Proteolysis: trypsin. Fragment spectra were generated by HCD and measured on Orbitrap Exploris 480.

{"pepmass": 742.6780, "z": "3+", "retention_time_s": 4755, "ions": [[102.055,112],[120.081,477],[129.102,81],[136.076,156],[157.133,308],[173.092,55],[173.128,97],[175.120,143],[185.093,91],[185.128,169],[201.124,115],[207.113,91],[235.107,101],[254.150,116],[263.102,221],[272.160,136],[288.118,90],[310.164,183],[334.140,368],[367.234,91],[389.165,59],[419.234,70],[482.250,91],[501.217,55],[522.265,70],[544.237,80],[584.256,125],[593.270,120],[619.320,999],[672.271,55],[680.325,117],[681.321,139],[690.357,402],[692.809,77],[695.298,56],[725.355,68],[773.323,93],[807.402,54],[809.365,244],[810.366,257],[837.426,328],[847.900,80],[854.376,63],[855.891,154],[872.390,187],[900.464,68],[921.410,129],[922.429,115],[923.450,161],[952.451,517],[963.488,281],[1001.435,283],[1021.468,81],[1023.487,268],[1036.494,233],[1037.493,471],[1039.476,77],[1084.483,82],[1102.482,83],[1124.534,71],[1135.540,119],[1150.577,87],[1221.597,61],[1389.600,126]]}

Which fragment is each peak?
175.12  y1 +R
522.27  y4 +AFE
619.32  y5 +P
310.16  y5 2+
690.36  y6 +A
837.43  y7 +F
952.45  y8 +D
1023.49  y9 +A
1124.53  y10 +T
235.11  b2 +AY
672.27  b7
773.32  b8 +T
872.39  b9 +V
1001.44  b10 +E
501.22  b10 2+
1102.48  b11 +T
1389.60  b14 +TAD
695.30  b14 2+
854.38  b9-H2O
1084.48  b11-H2O
593.27  b12-H2O 2+
207.11  a2
173.09  int TA
173.13  int TV-CO
201.12  int TV
288.12  int GET
389.17  int TTAD
102.06  Imm-E
120.08  Imm-F
136.08  Imm-Y

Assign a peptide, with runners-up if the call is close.
AYGGHGETVETTADFAPAFER (confidence 99%)
Probably mixed in: FDAINLESTETSR (2+, m/z 741.85): b2 263.10, b3 334.14, y6 680.33, y7 809.37, y9 1036.49